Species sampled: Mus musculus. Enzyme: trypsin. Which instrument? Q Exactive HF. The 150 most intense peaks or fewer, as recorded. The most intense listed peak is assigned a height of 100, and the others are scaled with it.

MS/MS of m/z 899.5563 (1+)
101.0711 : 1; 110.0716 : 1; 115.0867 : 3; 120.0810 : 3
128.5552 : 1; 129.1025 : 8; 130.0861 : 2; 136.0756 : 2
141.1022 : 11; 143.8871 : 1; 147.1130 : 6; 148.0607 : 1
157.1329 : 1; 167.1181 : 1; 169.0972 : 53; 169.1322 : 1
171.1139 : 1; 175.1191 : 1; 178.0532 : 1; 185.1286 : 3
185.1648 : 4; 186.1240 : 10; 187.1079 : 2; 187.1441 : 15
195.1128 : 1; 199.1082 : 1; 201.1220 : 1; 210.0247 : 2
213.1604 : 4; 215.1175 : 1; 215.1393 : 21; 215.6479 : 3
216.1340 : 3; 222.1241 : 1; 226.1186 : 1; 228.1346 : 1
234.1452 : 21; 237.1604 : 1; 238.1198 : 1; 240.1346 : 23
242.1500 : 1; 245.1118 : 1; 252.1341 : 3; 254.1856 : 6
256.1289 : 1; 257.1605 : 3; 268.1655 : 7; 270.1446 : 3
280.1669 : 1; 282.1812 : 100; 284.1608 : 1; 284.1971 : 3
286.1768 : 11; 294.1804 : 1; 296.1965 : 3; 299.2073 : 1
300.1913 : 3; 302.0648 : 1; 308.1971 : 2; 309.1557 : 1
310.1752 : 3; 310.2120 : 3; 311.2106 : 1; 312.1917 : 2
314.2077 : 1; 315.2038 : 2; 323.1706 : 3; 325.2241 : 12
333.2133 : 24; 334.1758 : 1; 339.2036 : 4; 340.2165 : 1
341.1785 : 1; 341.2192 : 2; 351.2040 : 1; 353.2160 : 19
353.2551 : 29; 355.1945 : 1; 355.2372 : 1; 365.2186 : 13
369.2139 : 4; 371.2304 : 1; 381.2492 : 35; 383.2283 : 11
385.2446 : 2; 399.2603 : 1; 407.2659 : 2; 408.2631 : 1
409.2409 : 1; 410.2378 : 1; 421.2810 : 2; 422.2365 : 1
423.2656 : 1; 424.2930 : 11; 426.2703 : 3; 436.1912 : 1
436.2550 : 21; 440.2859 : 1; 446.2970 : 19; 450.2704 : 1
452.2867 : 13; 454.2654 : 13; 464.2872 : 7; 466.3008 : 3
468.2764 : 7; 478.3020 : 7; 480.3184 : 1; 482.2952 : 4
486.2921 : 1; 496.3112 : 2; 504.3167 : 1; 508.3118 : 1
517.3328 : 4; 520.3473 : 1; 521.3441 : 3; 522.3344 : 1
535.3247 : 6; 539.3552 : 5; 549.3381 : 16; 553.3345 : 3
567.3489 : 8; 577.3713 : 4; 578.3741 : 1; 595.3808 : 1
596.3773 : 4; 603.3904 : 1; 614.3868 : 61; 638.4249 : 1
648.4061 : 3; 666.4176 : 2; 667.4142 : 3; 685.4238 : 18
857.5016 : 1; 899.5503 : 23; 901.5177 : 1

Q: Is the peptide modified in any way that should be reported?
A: No, there is none to report.

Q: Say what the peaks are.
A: y1 147.1130 | y2 234.1452 | y3 333.2133 | y4 446.2970 | y5 517.3328 | y6 614.3868 | y7 685.4238 | b2 215.1393 | b3 286.1768 | b4 383.2283 | b5 454.2654 | b6 567.3489 | b7 666.4176 | y1-H2O 129.1025 | y2-H2O 216.1340 | y3-H2O 315.2038 | y6-H2O 596.3773 | y7-H2O 667.4142 | b4-H2O 365.2186 | b5-H2O 436.2550 | b6-H2O 549.3381 | b7-H2O 648.4061 | a2 187.1441 | a5 426.2703 | a6 539.3552 | a7 638.4249 | precursor 899.5503 | internal-APA 240.1346 | internal-IAP 282.1812 | internal-ALV 284.1971 | internal-LVS 300.1913 | internal-IAPA 353.2160 | internal-ALVS 371.2304 | internal-PALV 381.2492

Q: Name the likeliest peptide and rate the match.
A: TIAPALVSK (prob. 99%)

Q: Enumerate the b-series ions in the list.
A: b2, b3, b4, b5, b6 and b7.

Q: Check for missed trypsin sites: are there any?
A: No missed sites.

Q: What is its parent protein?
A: Alpha-enolase (Eno1, P17182), residues 72 to 80; the same sequence is also encoded elsewhere (other genes: 1).